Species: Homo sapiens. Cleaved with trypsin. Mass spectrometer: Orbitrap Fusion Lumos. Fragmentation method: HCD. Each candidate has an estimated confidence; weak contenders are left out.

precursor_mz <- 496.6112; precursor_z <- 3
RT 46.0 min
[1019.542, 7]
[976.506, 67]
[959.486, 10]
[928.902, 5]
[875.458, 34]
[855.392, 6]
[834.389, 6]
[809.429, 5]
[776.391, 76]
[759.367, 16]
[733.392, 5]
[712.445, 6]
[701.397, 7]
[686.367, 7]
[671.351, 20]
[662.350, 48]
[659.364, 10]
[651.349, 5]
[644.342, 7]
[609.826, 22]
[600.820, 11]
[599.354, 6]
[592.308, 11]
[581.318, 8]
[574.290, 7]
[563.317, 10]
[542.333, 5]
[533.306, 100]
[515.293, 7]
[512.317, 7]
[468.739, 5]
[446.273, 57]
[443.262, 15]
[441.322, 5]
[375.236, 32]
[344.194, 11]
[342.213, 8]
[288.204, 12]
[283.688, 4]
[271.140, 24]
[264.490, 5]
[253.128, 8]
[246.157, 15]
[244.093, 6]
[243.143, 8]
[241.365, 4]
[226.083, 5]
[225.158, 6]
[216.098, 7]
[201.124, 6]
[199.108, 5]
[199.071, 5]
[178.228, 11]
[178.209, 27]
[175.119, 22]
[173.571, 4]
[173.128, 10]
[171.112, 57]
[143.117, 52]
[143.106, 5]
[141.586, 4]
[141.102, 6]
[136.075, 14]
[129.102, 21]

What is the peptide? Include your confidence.
VAVK(+114.04)TVNESASLR (confidence 0.99)

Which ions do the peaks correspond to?
143.117 is a2, 171.112 is b2, 173.128 is internal TV-CO, 175.119 is y1, 201.124 is internal TV, 216.098 is internal NE-CO, 226.083 is internal NE-H2O, 244.093 is internal NE, 288.204 is y2, 342.213 is internal VK(+114.04), 344.194 is internal K(+114.04)T, 375.236 is y3, 443.262 is internal VK(+114.04)T, 446.273 is y4, 512.317 is b4, 515.293 is y5-H2O, 533.306 is y5, 542.333 is internal VK(+114.04)TV, 592.308 is b11-NH3 2+, 600.820 is b11 2+, 609.826 is y10 2+, 644.342 is y6-H2O, 659.364 is y11 2+, 662.350 is y6, 686.367 is y12-NH3 2+, 759.367 is y7-NH3, 776.391 is y7, 875.458 is y8, 959.486 is y9-NH3, 976.506 is y9

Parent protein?
Insulin receptor (INSR, P06213), residues 1054 to 1066.

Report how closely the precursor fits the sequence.
The error is +1.0 ppm relative to the theoretical m/z of 496.6107.